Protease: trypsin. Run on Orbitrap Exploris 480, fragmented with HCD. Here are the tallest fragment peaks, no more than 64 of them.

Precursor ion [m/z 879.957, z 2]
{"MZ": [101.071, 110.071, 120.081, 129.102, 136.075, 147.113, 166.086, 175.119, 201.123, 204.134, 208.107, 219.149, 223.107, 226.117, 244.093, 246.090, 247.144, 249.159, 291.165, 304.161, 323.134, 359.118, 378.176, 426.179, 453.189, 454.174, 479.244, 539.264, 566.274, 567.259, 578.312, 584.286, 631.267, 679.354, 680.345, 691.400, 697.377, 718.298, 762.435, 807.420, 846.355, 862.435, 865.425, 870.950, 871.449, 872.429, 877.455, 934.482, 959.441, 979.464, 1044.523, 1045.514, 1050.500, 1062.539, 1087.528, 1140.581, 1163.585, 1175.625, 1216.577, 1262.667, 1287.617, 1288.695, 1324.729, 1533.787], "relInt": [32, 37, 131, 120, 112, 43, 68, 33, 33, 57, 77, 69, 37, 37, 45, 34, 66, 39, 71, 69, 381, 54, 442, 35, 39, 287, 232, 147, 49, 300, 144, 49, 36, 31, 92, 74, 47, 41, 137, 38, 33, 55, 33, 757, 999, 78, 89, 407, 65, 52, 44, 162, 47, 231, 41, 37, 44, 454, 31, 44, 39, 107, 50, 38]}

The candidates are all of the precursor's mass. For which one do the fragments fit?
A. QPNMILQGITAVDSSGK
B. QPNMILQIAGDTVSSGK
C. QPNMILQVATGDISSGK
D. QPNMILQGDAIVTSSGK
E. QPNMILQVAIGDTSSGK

Which one? D, QPNMILQGDAIVTSSGK.

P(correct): 99%
Labelled peaks:
| m/z | ion |
|---|---|
| 101.071 | a1 |
| 129.102 | y1-H2O |
| 147.113 | y1 |
| 201.123 | internal-VT |
| 204.134 | y2 |
| 208.107 | b2-H2O |
| 226.117 | b2 |
| 244.093 | internal-GDA |
| 246.090 | internal-NM |
| 291.165 | y3 |
| 323.134 | b3-NH3 |
| 453.189 | b4-H2O |
| 454.174 | b4-NH3 |
| 479.244 | y5 |
| 566.274 | b5-H2O |
| 567.259 | b5-NH3 |
| 578.312 | y6 |
| 584.286 | b5 |
| 679.354 | b6-H2O |
| 680.345 | b6-NH3 |
| 691.400 | y7 |
| 762.435 | y8 |
| 807.420 | b7-H2O |
| 865.425 | b8-NH3 |
| 870.950 | parent-H2O++ |
| 871.449 | parent-NH3++ |
| 877.455 | y9 |
| 934.482 | y10 |
| 979.464 | b9-H2O |
| 1044.523 | y11-H2O |
| 1045.514 | y11-NH3 |
| 1050.500 | b10-H2O |
| 1062.539 | y11 |
| 1163.585 | b11-H2O |
| 1175.625 | y12 |
| 1533.787 | y15 |